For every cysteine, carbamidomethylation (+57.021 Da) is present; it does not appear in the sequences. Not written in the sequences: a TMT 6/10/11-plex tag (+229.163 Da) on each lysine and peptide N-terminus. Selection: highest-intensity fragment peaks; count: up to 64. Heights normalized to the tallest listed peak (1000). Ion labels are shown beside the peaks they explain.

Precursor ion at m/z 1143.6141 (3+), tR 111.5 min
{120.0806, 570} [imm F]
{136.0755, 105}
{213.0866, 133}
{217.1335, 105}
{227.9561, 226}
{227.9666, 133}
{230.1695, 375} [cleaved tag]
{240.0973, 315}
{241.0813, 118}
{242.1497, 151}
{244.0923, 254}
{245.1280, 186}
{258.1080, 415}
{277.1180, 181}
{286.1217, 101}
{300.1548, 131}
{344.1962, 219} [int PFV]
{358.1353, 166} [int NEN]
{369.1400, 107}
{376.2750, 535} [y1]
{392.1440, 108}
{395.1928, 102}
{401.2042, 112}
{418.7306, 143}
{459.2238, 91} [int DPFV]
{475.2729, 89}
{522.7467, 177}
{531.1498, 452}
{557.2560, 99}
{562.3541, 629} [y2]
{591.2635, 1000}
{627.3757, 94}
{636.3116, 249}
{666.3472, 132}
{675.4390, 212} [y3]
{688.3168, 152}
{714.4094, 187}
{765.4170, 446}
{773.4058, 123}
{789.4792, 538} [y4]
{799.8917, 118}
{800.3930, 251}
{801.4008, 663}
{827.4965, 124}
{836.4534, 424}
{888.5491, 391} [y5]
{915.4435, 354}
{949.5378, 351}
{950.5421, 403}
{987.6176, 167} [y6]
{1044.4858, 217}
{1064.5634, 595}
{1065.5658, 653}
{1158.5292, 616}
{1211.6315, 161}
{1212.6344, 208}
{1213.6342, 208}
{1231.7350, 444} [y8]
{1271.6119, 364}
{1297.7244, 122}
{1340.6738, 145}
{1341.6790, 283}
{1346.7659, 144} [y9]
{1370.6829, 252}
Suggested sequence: NMDPLNENIVSLLQGSQDPFVVNIWK [90%]
Formula: C149[13C]8H248N36[15N]2O45S
Precursor mass error: -0.3 ppm
Bonds covered: 8 of 25
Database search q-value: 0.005
Measured neutral mass: 3427.820 Da
Order not fixed by the main ion series: N1-Q17, P19-F20

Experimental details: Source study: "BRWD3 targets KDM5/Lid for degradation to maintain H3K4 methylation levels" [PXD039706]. This sample is of Drosophila melanogaster origin. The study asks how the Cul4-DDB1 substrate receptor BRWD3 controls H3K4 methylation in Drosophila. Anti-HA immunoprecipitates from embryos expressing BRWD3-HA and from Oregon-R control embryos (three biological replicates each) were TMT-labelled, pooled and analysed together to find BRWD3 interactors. The sample: material: embryos; time: 18-24 h after egg laying; extract: anti-HA immunoprecipitation; mixed conditions: BRWD3-HA IP and Oregon-R control IP, 3 replicates each. Digestion enzyme: trypsin. Spectra were acquired by HCD fragmentation; the instrument was Orbitrap Fusion.